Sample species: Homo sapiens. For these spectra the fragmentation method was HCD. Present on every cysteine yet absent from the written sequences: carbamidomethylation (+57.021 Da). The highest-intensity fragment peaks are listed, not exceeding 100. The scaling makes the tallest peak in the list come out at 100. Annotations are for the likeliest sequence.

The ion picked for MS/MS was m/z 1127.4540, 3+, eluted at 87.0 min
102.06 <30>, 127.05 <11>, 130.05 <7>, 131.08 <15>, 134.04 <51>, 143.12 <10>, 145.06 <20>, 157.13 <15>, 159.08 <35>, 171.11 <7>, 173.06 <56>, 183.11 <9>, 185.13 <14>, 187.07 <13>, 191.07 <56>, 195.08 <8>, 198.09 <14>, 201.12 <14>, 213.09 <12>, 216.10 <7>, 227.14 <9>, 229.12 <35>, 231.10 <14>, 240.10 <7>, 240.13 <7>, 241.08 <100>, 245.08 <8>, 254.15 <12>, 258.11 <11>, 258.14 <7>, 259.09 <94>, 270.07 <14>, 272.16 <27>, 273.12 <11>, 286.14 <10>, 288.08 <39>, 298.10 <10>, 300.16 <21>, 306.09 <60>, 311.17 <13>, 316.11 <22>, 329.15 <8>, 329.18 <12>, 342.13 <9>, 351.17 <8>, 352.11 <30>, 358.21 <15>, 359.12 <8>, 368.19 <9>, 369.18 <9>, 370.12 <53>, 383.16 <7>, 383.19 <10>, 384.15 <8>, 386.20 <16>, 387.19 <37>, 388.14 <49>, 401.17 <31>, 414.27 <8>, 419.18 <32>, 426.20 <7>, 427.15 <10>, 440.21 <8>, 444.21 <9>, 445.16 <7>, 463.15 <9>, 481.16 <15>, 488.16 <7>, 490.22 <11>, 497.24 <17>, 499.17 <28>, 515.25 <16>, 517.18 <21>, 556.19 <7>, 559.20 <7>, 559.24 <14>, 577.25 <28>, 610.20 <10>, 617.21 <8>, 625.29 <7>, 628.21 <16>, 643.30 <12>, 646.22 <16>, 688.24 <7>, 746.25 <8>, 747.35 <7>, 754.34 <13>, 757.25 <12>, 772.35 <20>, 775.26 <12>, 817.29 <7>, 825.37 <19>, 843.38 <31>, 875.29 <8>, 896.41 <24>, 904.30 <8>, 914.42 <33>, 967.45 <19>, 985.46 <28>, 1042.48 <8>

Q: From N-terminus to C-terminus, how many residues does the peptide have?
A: It has 33 residues.

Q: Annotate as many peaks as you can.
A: 134.04: y1, 191.07: y2, 306.09: y3, 419.18: y4, 490.22: y5, 577.25: y6, 747.35: y8, 145.06: b2, 216.10: b3, 273.12: b4, 386.20: b5, 515.25: b6, 643.30: b7, 772.35: b8, 843.38: b9, 914.42: b10, 985.46: b11, 1042.48: b12, 173.06: y2-H2O, 288.08: y3-H2O, 401.17: y4-H2O, 559.24: y6-H2O, 127.05: b2-H2O, 198.09: b3-H2O, 368.19: b5-H2O, 497.24: b6-H2O, 625.29: b7-H2O, 754.34: b8-H2O, 825.37: b9-H2O, 896.41: b10-H2O, 967.45: b11-H2O, 358.21: a5, 240.13: internal-GIS-H2O, 254.15: internal-ISA-H2O, 258.14: internal-GIS, 272.16: internal-ISA, 286.14: internal-LDG, 298.10: internal-EEG-H2O, 300.16: internal-GLE, 316.11: internal-EEG, 329.15: internal-QEA, 329.18: internal-GISA, 359.12: internal-GGDE, 370.12: internal-EEE-H2O, 387.19: internal-EGIS, 388.14: internal-EEE, 445.16: internal-EEEG, 517.18: internal-EEEE, 102.06: E immonium

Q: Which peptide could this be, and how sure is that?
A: SGAGLEQEAAAGGDEEEEEEEEEEEGISALDGD
Probability: 0.99

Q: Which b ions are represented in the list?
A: b2, b3, b4, b5, b6, b7, b8, b9, b10, b11 and b12.

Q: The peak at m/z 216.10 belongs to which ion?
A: The signal at m/z 216.10 is annotated b3: the first 3 residues (SGA), charge 1+.

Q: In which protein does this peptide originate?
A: Heterogeneous nuclear ribonucleoprotein U (HNRNPU, Q00839), residues 70 to 102.

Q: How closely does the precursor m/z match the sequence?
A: From the calculated m/z, 1127.4520, an error of +1.7 ppm follows.